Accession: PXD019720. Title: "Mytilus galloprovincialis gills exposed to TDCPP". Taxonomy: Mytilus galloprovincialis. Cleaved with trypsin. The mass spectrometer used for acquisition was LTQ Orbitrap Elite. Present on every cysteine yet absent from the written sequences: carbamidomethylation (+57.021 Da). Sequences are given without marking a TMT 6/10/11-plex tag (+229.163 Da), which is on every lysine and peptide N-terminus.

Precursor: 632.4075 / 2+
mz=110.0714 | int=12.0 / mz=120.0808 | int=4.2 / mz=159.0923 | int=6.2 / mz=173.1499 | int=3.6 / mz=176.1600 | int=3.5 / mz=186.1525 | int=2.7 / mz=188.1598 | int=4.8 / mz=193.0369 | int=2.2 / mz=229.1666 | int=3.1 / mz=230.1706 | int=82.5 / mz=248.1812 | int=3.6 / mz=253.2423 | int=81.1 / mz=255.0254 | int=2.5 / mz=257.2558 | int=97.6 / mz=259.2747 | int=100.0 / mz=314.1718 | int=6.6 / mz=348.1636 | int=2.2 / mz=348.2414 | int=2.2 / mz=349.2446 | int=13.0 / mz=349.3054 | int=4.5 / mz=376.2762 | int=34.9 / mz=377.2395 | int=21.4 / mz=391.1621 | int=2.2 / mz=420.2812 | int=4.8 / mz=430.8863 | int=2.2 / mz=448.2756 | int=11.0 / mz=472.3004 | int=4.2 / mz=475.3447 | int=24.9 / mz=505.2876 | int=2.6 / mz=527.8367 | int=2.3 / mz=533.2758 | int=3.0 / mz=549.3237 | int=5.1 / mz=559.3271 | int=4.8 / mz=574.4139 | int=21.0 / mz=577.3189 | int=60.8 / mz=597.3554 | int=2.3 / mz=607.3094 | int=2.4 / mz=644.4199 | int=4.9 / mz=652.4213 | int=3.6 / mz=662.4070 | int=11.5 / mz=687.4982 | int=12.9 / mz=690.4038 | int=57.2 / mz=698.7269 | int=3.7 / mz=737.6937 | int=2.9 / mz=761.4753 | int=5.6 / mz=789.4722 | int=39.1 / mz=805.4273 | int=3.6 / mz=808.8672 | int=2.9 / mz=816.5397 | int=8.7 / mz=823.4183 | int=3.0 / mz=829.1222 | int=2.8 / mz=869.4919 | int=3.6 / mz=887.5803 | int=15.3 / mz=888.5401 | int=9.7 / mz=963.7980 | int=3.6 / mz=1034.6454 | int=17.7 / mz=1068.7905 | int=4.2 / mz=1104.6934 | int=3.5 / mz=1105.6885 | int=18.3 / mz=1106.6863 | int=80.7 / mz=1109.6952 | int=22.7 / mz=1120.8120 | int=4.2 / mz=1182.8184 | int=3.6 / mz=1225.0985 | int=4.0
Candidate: FAELVVK
Match confidence: 99%
Modified residues: only the fixed ones
Theoretical neutral mass: 1262.8004 Da
Mass error: +0.0 ppm
Explained intensity: 45%
Bond coverage: 6 of 6
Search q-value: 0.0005
Taxon: Mytilus galloprovincialis
Observed mass: 1262.800 Da
Peak assignments:
| m/z | ion |
|---|---|
| 120.0808 | immonium F |
| 230.1706 | whole tag |
| 314.1718 | int. AEL |
| 349.2446 | a1 |
| 376.2762 | y1 |
| 377.2395 | b1 |
| 420.2812 | a2 |
| 448.2756 | b2 |
| 475.3447 | y2 |
| 549.3237 | a3 |
| 574.4139 | y3 |
| 577.3189 | b3 |
| 662.4070 | a4 |
| 687.4982 | y4 |
| 690.4038 | b4 |
| 761.4753 | a5 |
| 789.4722 | b5 |
| 816.5397 | y5 |
| 887.5803 | y6 |
| 888.5401 | b6 |